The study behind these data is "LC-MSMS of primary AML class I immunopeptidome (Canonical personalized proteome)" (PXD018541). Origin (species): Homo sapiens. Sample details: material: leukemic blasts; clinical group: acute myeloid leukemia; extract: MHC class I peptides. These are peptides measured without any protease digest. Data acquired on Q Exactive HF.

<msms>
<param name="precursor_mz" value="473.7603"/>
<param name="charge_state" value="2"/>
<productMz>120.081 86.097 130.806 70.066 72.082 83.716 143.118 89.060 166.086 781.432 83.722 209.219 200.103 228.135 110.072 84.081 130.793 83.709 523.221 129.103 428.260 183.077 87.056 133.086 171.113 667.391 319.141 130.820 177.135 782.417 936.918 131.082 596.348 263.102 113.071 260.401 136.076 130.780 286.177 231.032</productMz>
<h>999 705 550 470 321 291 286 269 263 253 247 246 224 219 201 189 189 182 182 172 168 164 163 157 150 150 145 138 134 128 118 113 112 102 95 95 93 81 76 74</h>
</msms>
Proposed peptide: GTIRPAANF [firm, 98%]
Precursor mass error: +3.0 ppm | Share of listed intensity explained: 39% | Bond coverage: 4 of 8 | Protein: Annexin A7 (ANXA7, P20073) | Organism: Homo sapiens | Order not shown by the fragments: G1-R4, P5-A6
Matched peaks: [(70.066, "imm P"), (86.097, "imm L/I"), (87.056, "imm N"), (120.081, "imm F"), (131.082, "a2"), (166.086, "y1"), (263.102, "y2-NH3"), (428.260, "b4"), (596.348, "b6"), (667.391, "b7"), (781.432, "b8")]